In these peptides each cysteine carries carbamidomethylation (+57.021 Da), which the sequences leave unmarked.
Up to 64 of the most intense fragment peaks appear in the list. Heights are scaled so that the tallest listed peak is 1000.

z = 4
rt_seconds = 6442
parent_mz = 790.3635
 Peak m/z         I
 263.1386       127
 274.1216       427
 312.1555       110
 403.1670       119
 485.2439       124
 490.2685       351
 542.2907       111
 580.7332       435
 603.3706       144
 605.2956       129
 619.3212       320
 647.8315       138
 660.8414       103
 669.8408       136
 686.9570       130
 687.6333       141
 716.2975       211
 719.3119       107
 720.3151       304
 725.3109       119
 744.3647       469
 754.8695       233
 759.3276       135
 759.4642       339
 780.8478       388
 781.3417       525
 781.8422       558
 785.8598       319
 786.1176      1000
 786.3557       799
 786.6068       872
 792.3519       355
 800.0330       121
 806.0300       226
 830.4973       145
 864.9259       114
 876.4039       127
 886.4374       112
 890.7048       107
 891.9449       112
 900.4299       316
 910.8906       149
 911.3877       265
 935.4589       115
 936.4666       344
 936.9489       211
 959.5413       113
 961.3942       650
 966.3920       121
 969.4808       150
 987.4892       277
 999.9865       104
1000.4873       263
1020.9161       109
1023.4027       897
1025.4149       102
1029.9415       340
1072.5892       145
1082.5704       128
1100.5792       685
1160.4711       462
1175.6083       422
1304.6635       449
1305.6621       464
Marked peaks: 786.1176 = precursor-NH3++++; 1023.4027 = y10; 1100.5792 = b10; 961.3942 = y19++; 744.3647 = b6; 1160.4711 = y11; 580.7332 = y11++; 274.1216 = internal-AMA; 490.2685 = y5; 1029.9415 = y20++; 619.3212 = b11++; 785.8598 = precursor-H2O++++; 900.4299 = b17++; 720.3151 = y7; 987.4892 = b9; 911.3877 = y18++ 13C; 754.8695 = b14-H2O++; 969.4808 = b9-H2O; 910.8906 = y18++; 669.8408 = b12++; 686.9570 = y20+++; 605.2956 = y6; 1082.5704 = b10-H2O; 485.2439 = b9-H2O++; 966.3920 = y9; 864.9259 = b16++; 891.9449 = b17-NH3++; 886.4374 = b8; 1020.9161 = y20-H2O++; 999.9865 = b19++; 660.8414 = b12-H2O++
Best hit: ERVPFDAATLHTSTAMAAQHGMDDDGTGQK
How sure: 0.90
Mods: none; Elemental formula: C130H204N40O48S2; Monoisotopic mass: 3157.4193 Da; Precursor error: +1.8 ppm; Bond coverage: 14 of 29; Protein: Gelsolin (GSN, P06396); Residues: 418-447; Species: Homo sapiens; Neutral mass: 3157.425 Da

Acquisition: The sample analysed here came from Homo sapiens. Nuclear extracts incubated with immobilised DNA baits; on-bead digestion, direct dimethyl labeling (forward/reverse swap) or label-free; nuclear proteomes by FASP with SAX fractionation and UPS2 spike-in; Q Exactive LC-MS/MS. Experimental condition: material: peripheral blood mononuclear cell nuclear extract; treatment: none (nuclear proteome); extract: nuclear extract, FASP digest; method: label-free, SAX fractionation; fraction: SAX pH 5. The experiment used HCD for fragmentation.